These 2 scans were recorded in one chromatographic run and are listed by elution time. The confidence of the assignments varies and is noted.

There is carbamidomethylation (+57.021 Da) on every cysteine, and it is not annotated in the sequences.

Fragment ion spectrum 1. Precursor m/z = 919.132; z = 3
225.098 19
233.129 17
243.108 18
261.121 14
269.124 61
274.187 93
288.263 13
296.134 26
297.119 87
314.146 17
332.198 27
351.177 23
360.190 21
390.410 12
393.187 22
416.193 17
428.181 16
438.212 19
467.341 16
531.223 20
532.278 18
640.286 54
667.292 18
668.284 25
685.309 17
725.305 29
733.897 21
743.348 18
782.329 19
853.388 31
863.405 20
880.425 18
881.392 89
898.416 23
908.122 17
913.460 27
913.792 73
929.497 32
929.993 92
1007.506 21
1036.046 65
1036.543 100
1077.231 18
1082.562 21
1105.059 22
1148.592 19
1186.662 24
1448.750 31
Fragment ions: {"y7": 880.425, "y16++": 929.497, "y19++": 1036.046, "b3": 243.108, "b4": 314.146, "b7": 685.309, "b10": 898.416, "y7-NH3": 863.405, "y12-NH3": 1448.750, "b3-H2O": 225.098, "b4-H2O": 296.134, "b4-NH3": 297.119, "b6-NH3": 531.223, "b7-H2O": 667.292, "b7-NH3": 668.284, "b8-NH3": 725.305, "b9-NH3": 782.329, "b10-NH3": 881.392, "precursor-NH3+++": 913.460, "HGGV internal": 351.177, "PYV internal": 360.190, "PSAH internal": 393.187, "precursor-NH3+++ 13C": 913.792, "y19++ 13C": 1036.543}
Assignment: QGGAFSHGGVPSAHPYVLLNYTGNRR
How sure: weak
Alternative assignments: none close

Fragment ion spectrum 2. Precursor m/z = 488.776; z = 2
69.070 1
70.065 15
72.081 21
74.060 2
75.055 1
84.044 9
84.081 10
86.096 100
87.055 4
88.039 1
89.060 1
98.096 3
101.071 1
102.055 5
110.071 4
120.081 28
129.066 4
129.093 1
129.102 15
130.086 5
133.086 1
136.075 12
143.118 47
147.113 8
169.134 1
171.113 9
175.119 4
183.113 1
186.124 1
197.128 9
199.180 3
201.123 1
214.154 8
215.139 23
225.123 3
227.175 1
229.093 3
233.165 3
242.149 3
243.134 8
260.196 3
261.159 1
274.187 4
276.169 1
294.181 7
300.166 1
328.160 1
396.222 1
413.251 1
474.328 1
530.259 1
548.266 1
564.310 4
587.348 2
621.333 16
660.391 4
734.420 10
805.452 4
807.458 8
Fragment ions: {"y1": 147.113, "y2": 294.181, "y5": 564.310, "y6": 621.333, "y7": 734.420, "b2": 243.134, "y1-H2O": 129.102, "y1-NH3": 130.086, "y2-H2O": 276.169, "b2-H2O": 225.123, "a1": 102.055, "a2": 215.139, "LG-CO internal": 143.118, "LG internal": 171.113, "LL-CO internal": 199.180, "LL internal": 227.175, "GGN internal": 229.093, "GGNV internal": 328.160, "immonium V": 72.081, "immonium E-H2O": 84.044, "immonium K-NH3": 84.081, "immonium L/I": 86.096, "immonium N": 87.055, "immonium F": 120.081}
Assignment: ELLGGNVFK
How sure: moderate
Alternative assignments: none close

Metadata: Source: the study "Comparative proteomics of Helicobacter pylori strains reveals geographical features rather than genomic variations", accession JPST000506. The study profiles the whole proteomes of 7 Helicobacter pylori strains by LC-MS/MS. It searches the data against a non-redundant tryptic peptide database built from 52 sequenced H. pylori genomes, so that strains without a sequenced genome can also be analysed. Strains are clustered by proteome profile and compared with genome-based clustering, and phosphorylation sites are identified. Recorded for this sample: organism: Helicobacter pylori. Protein digestion was performed with trypsin.